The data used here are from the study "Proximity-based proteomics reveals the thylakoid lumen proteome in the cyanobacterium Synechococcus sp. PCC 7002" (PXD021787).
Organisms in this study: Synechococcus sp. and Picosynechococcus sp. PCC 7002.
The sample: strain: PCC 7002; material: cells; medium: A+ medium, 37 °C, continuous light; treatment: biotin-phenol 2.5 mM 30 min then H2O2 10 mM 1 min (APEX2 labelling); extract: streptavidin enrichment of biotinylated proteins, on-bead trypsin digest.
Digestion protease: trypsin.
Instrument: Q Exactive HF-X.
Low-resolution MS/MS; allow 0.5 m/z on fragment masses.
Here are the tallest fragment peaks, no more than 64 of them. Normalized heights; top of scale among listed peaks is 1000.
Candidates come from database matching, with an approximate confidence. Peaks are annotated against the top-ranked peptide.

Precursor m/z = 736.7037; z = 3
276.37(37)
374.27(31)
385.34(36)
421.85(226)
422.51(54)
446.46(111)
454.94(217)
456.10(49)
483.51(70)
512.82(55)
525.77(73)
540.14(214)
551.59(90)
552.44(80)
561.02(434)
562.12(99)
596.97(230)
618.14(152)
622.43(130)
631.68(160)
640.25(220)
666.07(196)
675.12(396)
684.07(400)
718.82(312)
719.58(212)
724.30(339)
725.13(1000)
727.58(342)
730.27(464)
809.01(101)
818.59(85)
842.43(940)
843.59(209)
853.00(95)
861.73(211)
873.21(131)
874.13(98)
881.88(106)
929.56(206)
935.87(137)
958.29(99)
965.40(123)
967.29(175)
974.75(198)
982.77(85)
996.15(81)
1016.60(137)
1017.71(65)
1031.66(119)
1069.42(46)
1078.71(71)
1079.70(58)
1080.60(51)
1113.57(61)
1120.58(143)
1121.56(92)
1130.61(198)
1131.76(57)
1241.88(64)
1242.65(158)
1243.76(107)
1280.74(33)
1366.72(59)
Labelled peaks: y(8) at 842.43, b(13)++ at 684.07, b(13)-H2O++ at 675.12, b(11)++ at 596.97, y(8)++ at 421.85, b(12)++ at 640.25, b(10)++ at 540.14, y(8) isotope at 843.59, y(9) at 929.56, y(11) at 1130.61, b(19)++ at 967.29, y(10) at 1016.60, y(18)++ at 935.87, b(17)-H2O++ at 873.21, y(12)++ at 622.43, b(9) at 965.40, b(20)++ at 1031.66, y(4) at 446.46, b(17)++ at 881.88, b(19)-H2O++ at 958.29, b(10) at 1078.71, b(9)++ at 483.51, y(10) isotope at 1017.71, y(11)-NH3 at 1113.57, b(13) at 1366.72, b(10) isotope at 1079.70, y(11) isotope at 1131.76, y(2) at 276.37
Proposed peptide: SNHGPLVMEINSSPGLEGIEK
Confidence: probable
Modified residues: none
Monoisotopic mass: 2207.0892 Da
Precursor mass error: +0.0 ppm
Matched intensity: 45%
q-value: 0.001
Protein: Probable alpha-L-glutamate ligase (rimK, B1XQE7)
Residues the ladder does not order: S1-H3, G4-E9, P14-E17, G18-I19